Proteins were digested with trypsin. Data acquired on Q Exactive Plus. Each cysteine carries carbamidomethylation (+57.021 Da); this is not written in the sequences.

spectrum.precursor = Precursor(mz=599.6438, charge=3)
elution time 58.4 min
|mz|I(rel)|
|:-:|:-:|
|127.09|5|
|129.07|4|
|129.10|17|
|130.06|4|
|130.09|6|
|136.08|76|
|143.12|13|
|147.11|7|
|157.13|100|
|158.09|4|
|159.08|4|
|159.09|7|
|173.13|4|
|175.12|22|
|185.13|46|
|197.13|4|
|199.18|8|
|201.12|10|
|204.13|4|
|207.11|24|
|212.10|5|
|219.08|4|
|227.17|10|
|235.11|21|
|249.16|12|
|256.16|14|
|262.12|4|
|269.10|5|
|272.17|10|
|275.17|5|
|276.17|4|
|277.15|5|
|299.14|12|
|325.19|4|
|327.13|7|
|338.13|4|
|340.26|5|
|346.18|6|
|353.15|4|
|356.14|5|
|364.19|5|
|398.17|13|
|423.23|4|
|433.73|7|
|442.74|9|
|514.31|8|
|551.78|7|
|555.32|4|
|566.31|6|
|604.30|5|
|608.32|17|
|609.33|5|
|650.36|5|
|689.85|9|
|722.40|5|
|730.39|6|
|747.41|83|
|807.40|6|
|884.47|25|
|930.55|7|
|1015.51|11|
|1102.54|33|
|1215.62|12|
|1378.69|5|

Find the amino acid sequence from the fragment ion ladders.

Neutral mass 1795.910 Da (precursor m/z 599.6438, 3+).

The y-ion series, read from the C-terminus, with a start of 19.018 (water plus a proton):
y1 175.12: +156.10 = R
y2 276.17: +101.05 = T
y3 423.23: +147.06 = F
y5 650.36: +227.13 = a gap that could be A + R, or L/I + N, or Q + V
y6 747.41: +97.05 = P
y7 884.47: +137.06 = H
y8 1015.51: +131.04 = M
y9 1102.54: +87.03 = S
y10 1215.62: +113.08 = L/I
y11 1378.69: +163.07 = Y
From the last y ion up to MH+: 418.23 = an unresolved gap

b series, reading in from the N-terminus, initial value a proton (1.007):
b2 185.13: +184.12 = a gap that could be A + L/I
b3 256.16: +71.03 = A

Across the two ladders, b 256.16 to the complement of y 1378.69: 163.07 = Y

The steps fix [184.12]AYYLSMHP[227.13]FTR, where a mass stands for residues that they leave open. Leu and Ile weigh the same, so both are written L.

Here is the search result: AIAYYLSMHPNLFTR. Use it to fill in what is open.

AI accounts for the 184.12 gap (calc. 184.121).
NL accounts for the 227.13 gap (calc. 227.127).
Its calculated mass is 1795.908 Da, and the precursor gives 1795.910.

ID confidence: almost certain
Peak labels:
157.13: a2
747.41: y6
136.08: immonium Y
185.13: b2
1102.54: y9
884.47: y7
207.11: internal-AY-CO
175.12: y1
235.11: internal-AY
608.32: y10++
256.16: b3
398.17: internal-AYY
299.14: internal-YY-CO
1215.62: y10
249.16: internal-YL-CO
1015.51: y8
201.12: internal-LS
442.74: y7++
689.85: y11++
551.78: y9++
433.73: y7-H2O++
327.13: internal-YY
346.18: internal-YLS-H2O
730.39: y6-NH3
1378.69: y11
650.36: y5
356.14: internal-SMH
364.19: internal-YLS
277.15: internal-YL
269.10: internal-MH
212.10: internal-PN
158.09: y1-NH3
325.19: internal-PNL
173.13: internal-LS-CO
219.08: internal-SM
338.13: internal-SMH-H2O
276.17: y2
423.23: y3